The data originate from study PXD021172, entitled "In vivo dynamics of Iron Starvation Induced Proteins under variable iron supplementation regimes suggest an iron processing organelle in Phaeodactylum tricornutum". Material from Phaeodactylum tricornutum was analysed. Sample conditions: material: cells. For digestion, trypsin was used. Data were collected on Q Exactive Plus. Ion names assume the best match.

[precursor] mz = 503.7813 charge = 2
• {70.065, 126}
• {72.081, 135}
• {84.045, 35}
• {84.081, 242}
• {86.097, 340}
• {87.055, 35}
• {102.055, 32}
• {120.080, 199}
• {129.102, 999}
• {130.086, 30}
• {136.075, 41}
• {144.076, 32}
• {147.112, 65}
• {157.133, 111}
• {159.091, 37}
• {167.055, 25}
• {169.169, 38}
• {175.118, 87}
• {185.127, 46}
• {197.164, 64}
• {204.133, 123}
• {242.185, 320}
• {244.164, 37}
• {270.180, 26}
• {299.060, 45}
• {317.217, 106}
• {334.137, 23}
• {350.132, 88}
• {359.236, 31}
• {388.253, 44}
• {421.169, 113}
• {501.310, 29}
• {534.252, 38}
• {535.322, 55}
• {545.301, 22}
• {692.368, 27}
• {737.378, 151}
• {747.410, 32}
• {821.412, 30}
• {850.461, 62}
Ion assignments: 147.112 = y1 +K | 204.133 = y2 +G | 317.217 = y3 +L | 388.253 = y4 +A | 535.322 = y5 +F | 737.378 = y7 +SD | 850.461 = y8 +L | 270.180 = b2 +(cam)-VL | 130.086 = y1-NH3 | 129.102 = a1 | 242.185 = a2 | 157.133 = int AL-CO | 185.127 = int AL | 334.137 = int DFA | 350.132 = int SDF | 421.169 = int SDFA | 72.081 = imm. V | 84.081 = imm. K-NH3 | 86.097 = imm. L/I | 120.080 = imm. F
Rank 1: (cam)-VLSDFALGK
Reliability: 90%
PTMs: carbamidomethylation on the N-terminus | Formula: C46H75N11O14 | Intensity explained: 79% | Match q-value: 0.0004 | Observed mass: 1005.548 Da | Order not shown by the fragments: S3-D4